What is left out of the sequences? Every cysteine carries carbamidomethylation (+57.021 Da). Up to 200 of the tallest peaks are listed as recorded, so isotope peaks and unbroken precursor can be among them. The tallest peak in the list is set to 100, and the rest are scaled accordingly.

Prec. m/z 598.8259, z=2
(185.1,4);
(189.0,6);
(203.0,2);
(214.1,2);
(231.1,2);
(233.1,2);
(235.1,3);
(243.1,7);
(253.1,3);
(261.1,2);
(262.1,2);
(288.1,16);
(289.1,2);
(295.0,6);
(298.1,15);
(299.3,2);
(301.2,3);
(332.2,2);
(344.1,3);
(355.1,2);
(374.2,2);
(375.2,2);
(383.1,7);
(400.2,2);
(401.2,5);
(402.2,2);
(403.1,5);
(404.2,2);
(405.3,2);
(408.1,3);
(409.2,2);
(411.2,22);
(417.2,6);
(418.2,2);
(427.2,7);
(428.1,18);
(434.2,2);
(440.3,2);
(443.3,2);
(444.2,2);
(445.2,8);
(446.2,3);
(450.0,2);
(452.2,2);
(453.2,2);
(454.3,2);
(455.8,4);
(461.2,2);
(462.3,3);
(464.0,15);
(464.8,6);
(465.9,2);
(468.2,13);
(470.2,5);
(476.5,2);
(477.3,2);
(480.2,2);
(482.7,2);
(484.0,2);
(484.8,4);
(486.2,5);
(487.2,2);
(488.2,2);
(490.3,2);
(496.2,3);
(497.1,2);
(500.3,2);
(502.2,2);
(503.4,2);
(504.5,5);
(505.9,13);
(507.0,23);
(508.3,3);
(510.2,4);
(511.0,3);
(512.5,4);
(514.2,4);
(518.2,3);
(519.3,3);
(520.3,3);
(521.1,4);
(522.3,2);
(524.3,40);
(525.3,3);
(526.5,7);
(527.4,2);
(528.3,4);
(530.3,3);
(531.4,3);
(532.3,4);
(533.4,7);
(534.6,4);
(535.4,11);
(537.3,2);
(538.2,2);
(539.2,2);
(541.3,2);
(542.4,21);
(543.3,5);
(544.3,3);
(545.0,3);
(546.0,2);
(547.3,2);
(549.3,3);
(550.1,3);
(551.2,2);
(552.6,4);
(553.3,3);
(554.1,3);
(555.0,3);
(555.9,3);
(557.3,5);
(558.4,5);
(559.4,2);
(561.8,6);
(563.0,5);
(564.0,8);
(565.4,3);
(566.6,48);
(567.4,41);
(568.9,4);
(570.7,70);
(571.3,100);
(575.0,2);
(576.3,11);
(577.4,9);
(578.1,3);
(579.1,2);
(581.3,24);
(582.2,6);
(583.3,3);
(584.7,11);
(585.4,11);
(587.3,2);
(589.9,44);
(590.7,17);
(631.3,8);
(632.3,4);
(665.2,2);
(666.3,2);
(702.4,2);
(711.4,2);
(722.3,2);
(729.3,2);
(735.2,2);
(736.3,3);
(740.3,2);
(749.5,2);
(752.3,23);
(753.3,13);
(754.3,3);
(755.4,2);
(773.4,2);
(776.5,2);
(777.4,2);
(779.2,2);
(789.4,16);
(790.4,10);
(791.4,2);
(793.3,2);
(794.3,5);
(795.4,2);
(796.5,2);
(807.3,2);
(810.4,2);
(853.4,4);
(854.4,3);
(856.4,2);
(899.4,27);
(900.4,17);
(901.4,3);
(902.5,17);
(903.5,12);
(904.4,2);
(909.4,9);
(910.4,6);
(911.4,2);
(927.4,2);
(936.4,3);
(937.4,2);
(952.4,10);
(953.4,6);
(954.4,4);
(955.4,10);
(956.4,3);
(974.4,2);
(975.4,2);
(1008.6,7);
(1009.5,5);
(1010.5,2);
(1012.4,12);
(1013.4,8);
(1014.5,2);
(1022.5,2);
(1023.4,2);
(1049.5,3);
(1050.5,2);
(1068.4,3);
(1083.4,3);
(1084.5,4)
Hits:
1. LAIFWYDLR - 99%
Share of listed intensity explained: 20% | Bond coverage: 7 of 8 | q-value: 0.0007 | Observed mass: 1195.637 Da | Cleavage: one end was not made by the enzyme | Residues whose order the peaks leave open: L8-R9
Peaks accounted for:
m/z 185.1: b2
m/z 288.1: y2
m/z 298.1: b3
m/z 403.1: y3
m/z 427.2: b4-H2O
m/z 445.2: b4
m/z 446.2: b4 isotope
m/z 542.4: y8++
m/z 589.9: p-H2O++
m/z 631.3: b5
m/z 752.3: y5
m/z 753.3: y5 isotope
m/z 794.3: b6
m/z 795.4: b6 isotope
m/z 899.4: y6
m/z 900.4: y6 isotope
m/z 909.4: b7
m/z 910.4: b7 isotope
m/z 1012.4: y7
m/z 1013.4: y7 isotope

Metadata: Conditions of this sample: run type: standard; material: synthetic tryptic peptide pool. How were the spectra acquired? On Orbitrap Fusion ETD, using CID. Fragment tolerance: 0.5 m/z. Source: synthetic peptides.